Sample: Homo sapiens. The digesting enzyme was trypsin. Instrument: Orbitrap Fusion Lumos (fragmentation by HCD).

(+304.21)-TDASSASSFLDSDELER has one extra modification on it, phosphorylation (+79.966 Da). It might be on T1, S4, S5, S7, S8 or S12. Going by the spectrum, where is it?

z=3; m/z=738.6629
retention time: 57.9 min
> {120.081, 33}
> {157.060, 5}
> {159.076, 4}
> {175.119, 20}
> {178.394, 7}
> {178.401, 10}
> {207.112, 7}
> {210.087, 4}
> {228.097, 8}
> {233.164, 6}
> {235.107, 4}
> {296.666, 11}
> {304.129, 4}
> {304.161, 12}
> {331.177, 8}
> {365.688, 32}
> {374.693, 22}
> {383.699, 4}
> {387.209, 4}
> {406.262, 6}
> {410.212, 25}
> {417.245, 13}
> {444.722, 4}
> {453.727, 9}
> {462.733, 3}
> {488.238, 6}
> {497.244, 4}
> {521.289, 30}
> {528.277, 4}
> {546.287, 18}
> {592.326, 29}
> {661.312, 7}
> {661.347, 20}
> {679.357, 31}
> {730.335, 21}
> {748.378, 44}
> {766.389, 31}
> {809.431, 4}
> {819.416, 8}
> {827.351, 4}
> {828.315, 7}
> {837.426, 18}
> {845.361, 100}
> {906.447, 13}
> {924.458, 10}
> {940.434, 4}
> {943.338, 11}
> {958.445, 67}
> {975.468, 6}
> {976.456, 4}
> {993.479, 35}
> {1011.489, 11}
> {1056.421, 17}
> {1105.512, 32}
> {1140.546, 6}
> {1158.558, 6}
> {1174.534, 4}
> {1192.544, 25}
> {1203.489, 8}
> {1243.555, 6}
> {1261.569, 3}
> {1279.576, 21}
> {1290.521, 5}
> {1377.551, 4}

A modification at S12 accounts for y7 at 943.338, b8 at 1011.489 and y8 at 1056.421, whereas one at S8 does not. For y7 at 943.338, b8 at 1011.489 and y8 at 1056.421, S12 gives a match and placement on S7 gives none. S12 accounts for b5 at 766.389, b6 at 837.426 and y8 at 1056.421, which S5 cannot do. Answer: S12 ((+304.21)-TDASSASSFLDS(+79.97)DELER).

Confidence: 99%
Fragment ions:
ion	m/z
immonium F	120.081
internal AS	159.076
y1	175.119
internal SF-28	207.112
internal SF	235.107
y2	304.161
b1	406.262
y3	417.245
b2	521.289
y4-18	528.277
y4	546.287
b3	592.326
y5	661.312
b4-18	661.347
b4	679.357
y6-98	730.335
b5-18	748.378
b5	766.389
a6	809.431
b6-18	819.416
y6	828.315
b6	837.426
y7-98	845.361
b7-18	906.447
b7	924.458
y7	943.338
y8-98	958.445
b8-18	993.479
b8	1011.489
y8	1056.421
y9-98	1105.512
b9-18	1140.546
b9	1158.558
y10-98	1192.544
y9	1203.489
y11-98	1279.576
y10	1290.521
y11	1377.551